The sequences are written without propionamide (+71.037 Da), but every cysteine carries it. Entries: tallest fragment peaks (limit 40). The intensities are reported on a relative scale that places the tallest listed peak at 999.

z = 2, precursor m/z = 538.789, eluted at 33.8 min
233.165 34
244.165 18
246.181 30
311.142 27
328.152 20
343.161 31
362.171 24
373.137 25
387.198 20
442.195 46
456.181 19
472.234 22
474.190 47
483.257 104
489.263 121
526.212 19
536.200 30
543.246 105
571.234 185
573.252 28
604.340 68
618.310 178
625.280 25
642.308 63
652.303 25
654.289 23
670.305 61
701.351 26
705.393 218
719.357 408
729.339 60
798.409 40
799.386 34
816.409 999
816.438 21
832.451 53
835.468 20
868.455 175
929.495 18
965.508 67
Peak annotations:
  246.181 y2
  489.263 y4
  618.310 y5
  719.357 y6
  816.409 y7
  929.495 y8
  472.234 y4-NH3
  701.351 y6-H2O
  799.386 y7-NH3
  233.165 a2
  328.152 internal PTE
  343.161 internal NEV
  373.137 internal ENE
  442.195 internal PTEN
  571.234 internal PTENE
  670.305 internal PTENEV
Sequence: FLPTENEVK (0.99)
Molecular formula: C49H77N11O16
Bond coverage: 6 of 8
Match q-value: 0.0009
Protein match: Formin-like protein 2 (FMNL2, Q96PY5)
Species: Homo sapiens
Observed mass: 1075.563 Da
Residues the ladder does not order: N6-E7, V8-K9

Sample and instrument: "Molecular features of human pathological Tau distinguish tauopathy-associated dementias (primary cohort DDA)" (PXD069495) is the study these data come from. Sample from Homo sapiens. Protease: trypsin. Tandem mass spectra were obtained on timsTOF Pro.